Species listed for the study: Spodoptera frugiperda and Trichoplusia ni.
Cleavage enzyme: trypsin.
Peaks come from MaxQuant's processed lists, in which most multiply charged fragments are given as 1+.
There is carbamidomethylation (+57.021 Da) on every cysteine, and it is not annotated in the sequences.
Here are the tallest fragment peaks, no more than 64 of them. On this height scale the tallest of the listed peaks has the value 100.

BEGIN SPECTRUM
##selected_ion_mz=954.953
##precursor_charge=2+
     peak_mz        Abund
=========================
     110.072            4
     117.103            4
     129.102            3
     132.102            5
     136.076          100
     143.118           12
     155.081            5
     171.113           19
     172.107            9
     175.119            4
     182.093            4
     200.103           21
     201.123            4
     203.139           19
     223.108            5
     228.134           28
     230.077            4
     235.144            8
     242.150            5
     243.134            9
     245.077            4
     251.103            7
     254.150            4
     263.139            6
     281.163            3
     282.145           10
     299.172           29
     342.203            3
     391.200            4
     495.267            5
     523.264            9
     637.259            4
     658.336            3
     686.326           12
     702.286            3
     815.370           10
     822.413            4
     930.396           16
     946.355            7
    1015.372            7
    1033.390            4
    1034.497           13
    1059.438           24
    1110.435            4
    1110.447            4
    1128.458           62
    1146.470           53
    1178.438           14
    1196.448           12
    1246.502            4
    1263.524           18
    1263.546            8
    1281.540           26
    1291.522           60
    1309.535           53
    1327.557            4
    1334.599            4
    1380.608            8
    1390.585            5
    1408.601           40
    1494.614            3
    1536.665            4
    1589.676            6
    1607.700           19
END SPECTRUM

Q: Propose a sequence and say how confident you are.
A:
- LSANHYEDESYVQAVAL, 99%

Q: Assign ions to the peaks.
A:
  132.102 y1
  203.139 y2
  201.123 b2
  523.264 b5
  686.326 b6
  815.370 b7
  930.396 b8
  1059.438 b9
  1146.470 b10
  1309.535 b11
  1408.601 b12
  1536.665 b13
  1607.700 b14
  254.150 b3-18
  1128.458 b10-18
  1291.522 b11-18
  1390.585 b12-18
  1589.676 b14-18
  495.267 a5
  658.336 a6
  1281.540 a11
  1380.608 a12
  143.118 internal-AV-28
  171.113 internal-AV
  172.107 internal-QA-28
  200.103 internal-QA
  223.108 internal-SY-28
  228.134 internal-VQ
  235.144 internal-YV-28
  242.150 internal-AVA
  245.077 internal-ED
  251.103 internal-SY
  263.139 internal-YV
  299.172 internal-VQA
  391.200 internal-YVQ
  110.072 imm H
  136.076 imm Y